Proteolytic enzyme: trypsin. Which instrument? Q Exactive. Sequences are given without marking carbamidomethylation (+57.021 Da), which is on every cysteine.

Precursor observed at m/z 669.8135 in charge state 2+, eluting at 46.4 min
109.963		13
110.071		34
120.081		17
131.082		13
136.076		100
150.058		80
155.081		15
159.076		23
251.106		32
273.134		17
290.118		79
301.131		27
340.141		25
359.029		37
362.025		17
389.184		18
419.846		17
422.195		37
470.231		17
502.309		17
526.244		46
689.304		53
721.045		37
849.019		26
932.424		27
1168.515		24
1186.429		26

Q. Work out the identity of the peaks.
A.
150.058: y1
251.106: y2
301.131: b2
526.244: b5
689.304: b6
932.424: b9
290.118: y3-H2O
389.184: y4-H2O
340.141: b3-H2O
422.195: b8-H2O++
273.134: a2
131.082: GT-CO internal
155.081: GP internal
159.076: GT internal
110.071: imm H
136.076: imm Y

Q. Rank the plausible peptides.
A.
  HYGPAYATAVGTM, probability 99%

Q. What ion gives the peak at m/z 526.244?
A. The peak at m/z 526.244 belongs to b5, i.e. the first 5 residues (HYGPA), charge 1+.

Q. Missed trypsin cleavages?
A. No missed sites.

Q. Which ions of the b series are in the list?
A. b2, b5, b6 and b9.

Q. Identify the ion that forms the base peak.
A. The peak at m/z 136.076 is the ion imm Y, which here means the immonium ion of tyrosine.